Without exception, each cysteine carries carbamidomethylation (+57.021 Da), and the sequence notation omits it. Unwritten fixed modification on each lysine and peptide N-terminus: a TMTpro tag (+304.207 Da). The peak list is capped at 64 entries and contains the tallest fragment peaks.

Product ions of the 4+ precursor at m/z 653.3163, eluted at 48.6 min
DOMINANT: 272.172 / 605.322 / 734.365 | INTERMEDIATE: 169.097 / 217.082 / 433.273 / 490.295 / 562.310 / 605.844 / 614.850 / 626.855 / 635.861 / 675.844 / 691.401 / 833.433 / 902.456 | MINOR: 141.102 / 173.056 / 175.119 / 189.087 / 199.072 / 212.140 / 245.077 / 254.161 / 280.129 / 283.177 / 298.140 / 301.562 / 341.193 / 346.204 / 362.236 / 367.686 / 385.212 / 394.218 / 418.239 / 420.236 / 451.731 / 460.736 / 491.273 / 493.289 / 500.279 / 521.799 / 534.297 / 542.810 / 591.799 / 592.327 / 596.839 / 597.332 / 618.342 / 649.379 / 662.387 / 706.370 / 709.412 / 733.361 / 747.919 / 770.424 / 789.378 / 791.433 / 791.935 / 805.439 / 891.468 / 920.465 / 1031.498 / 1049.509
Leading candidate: GAGDEVSELPAPARS[Phospho]PPRS[Phospho]PR, 99%
Modified residues: phosphorylation on S15 and phosphorylation on S19; Elemental formula: C98[13C]7H175N31[15N]2O40P2; Monoisotopic mass: 2609.2325 Da; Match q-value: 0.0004; From protein: Voltage-dependent calcium channel beta subunit-associated regulatory protein (Cbarp, Q66L44); Residues: 506-526; Neutral mass: 2609.236 Da
What each peak is:
- int. PA-CO, 141.102
- int. PA, 169.097
- int. GD, 173.056
- y_1, 175.119
- int. SE-CO, 189.087
- int. SE-H2O, 199.072
- int. SE, 217.082
- int. DE, 245.077
- y_2-H2O, 254.161
- y_2, 272.172
- y_4^2+, 298.140
- y_3-H3PO4, 341.193
- y_6-H3PO4^2+, 346.204
- b_1, 362.236
- b_2, 433.273
- b_3, 490.295
- int. PAPAR, 493.289
- y_10-H3PO4^2+, 591.799
- b_4, 605.322
- y_12-H3PO4^2+, 675.844
- y_6-H3PO4, 691.401
- a_5, 706.370
- b_5, 734.365
- y_6, 789.378
- a_6, 805.439
- b_6, 833.433
- b_7-H2O, 902.456
- b_7, 920.465
- b_8-H2O, 1031.498
- b_8, 1049.509

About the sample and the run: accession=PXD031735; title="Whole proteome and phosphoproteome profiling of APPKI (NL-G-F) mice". Sample from Mus musculus. Sample details: material: brain. Digest: trypsin. Setup: Q Exactive HF, HCD.